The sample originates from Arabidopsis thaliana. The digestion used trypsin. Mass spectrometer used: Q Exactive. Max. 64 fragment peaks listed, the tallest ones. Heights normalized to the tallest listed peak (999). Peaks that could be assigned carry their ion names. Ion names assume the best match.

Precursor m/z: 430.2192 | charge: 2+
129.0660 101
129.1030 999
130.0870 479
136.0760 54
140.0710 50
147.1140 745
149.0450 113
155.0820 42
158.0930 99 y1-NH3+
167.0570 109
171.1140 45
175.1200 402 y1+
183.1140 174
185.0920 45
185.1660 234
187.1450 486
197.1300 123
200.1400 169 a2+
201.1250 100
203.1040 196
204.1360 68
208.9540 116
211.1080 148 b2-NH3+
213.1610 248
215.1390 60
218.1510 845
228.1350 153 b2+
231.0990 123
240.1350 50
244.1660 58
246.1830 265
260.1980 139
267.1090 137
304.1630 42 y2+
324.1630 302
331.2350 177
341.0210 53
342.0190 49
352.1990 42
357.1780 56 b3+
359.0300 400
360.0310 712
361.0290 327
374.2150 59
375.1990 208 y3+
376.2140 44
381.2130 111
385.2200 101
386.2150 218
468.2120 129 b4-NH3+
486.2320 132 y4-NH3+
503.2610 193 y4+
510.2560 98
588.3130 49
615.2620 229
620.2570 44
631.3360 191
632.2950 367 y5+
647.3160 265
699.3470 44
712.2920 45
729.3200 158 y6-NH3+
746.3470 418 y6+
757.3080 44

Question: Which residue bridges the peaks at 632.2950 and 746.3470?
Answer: The two peaks differ by 114.0520; this matches asparagine (N), residue mass 114.0429.

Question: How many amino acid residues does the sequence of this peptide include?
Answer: 7 residues.

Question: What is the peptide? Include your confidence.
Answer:
1. LNEQAER - secure

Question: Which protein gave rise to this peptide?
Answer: 14-3-3-like protein GF14 omicron (GRF11, Q9S9Z8), residues 14 to 20; the same sequence is also encoded elsewhere (other genes: 2).

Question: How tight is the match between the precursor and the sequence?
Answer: Theoretical m/z 430.2170; mass error +5.0 ppm.

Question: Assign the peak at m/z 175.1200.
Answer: What appears at m/z 175.1200 is y1+, namely the last residue (R), charge 1+.